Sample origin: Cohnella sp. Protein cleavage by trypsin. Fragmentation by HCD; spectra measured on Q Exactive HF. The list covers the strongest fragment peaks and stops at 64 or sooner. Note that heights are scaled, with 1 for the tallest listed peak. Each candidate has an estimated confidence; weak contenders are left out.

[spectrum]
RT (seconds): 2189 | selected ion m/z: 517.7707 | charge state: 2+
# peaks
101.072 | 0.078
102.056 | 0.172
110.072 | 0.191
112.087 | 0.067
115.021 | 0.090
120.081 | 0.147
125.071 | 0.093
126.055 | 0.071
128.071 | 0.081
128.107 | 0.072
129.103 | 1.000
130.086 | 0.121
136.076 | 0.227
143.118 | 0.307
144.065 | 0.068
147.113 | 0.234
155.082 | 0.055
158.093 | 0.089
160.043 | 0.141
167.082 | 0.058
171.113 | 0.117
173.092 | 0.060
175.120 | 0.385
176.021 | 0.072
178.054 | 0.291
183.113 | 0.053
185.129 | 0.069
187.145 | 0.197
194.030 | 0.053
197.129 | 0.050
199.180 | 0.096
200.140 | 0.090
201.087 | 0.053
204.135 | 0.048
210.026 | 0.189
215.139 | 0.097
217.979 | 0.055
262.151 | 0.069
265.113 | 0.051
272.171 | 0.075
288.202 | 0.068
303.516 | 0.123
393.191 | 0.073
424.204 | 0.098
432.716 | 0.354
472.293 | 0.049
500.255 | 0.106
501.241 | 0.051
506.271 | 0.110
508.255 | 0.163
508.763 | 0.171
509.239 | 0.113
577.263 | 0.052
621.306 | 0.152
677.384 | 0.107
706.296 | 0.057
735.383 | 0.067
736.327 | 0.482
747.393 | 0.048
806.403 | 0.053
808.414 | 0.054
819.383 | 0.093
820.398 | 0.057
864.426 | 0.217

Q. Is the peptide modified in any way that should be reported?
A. No reportable modification.

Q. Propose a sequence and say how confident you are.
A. GLKDDIMSR
Estimated confidence: near certain, 99%

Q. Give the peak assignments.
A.
  175.120 y1
  262.151 y2
  393.191 y3
  506.271 y4
  621.306 y5
  736.327 y6
  864.426 y7
  432.716 y7++
  171.113 b2
  158.093 y1-NH3
  424.204 y7-NH3++
  143.118 a2
  508.763 parent-H2O++
  112.087 imm R-NH3